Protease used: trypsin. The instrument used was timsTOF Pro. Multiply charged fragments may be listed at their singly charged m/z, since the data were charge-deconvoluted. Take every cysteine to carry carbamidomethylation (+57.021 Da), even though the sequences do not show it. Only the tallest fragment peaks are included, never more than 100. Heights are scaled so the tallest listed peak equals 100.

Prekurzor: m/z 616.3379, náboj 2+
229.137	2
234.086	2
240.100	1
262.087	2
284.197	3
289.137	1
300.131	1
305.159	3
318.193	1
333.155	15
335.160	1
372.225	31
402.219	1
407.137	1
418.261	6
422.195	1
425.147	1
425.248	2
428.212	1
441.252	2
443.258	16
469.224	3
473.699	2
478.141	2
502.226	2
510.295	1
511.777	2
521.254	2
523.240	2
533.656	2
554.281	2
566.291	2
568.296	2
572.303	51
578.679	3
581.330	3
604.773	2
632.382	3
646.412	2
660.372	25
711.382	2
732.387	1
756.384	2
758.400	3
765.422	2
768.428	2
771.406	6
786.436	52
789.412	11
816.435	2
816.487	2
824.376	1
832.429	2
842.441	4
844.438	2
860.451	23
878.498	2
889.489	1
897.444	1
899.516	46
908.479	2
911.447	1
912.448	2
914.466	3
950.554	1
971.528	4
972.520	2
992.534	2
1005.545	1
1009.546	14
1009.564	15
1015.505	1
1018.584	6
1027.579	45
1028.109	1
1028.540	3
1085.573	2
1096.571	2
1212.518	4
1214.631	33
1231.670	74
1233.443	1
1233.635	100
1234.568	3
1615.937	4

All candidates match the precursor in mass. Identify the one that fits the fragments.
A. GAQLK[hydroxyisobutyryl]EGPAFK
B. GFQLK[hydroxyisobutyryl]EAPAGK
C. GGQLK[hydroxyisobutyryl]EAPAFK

Candidate B. Matched ions (b and y): 1 for A, 12 for B and 1 for C.

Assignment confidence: 90%
Annotation:
- y4, 372.23
- y5, 443.26
- y6, 572.30
- y7, 786.44
- y8, 899.52
- y9, 1027.58
- b3, 333.16
- b5, 660.37
- b6, 789.41
- b7, 860.45
- b9, 1028.54
- b10, 1085.57
- y7-H2O, 768.43
- y8-H2O 2+, 441.25
- y9-H2O, 1009.56
- b6-H2O, 771.41
- b7-H2O, 842.44
- a3, 305.16
- p, 1231.67